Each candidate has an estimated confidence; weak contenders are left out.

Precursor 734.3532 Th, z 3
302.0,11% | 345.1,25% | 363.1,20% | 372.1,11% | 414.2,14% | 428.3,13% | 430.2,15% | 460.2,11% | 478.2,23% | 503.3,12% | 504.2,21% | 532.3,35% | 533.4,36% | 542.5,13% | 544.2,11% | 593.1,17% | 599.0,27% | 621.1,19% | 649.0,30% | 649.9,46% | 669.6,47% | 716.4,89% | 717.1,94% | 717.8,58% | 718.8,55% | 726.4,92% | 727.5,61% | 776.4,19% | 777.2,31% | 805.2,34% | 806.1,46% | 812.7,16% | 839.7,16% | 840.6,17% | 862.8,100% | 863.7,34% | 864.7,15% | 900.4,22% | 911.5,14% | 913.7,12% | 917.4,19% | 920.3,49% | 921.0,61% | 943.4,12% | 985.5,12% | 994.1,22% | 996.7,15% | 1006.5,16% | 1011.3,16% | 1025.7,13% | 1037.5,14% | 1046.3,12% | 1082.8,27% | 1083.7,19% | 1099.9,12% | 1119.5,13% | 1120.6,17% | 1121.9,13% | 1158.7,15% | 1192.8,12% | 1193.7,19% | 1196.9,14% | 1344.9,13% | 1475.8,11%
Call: AGSM(ox)DN(deam)GDGIAIGWLGHPLFR
ID confidence: highly likely, 95%
Monoisotopic mass: 2200.0371 Da
Precursor mass error: +0.3 ppm
Explained intensity: 35%
Cleavages seen: 11 of 20
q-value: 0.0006
Order not fixed by the main ion series: A1-M4, D8-A11, P18-R21
Fragment assignments: 532.3: y4; 669.6: y5; 726.4: y6; 839.7: y7; 1025.7: y8; 1082.8: y9; 776.4: y14++; 805.2: y15++; 862.8: y16++; 920.3: y17++; 363.1: b4; 478.2: b5; 593.1: b6; 1006.5: b11; 1119.5: b12; 1475.8: b15; 345.1: b4-H2O; 460.2: b5-H2O; 917.4: b10-H2O; 1083.7: y9 M+1

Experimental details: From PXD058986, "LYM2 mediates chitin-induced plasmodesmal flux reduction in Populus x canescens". Species of origin: Populus tremula x Populus alba. Recorded for this sample: strain: INRA 717-1B4; material: leaf; extract: chitin bead affinity pull-down, SDS-PAGE gel slice in-gel tryptic digest. The sample was digested using trypsin. The instrument was LTQ Orbitrap Velos. Expect fragment mass errors of up to 0.5 m/z.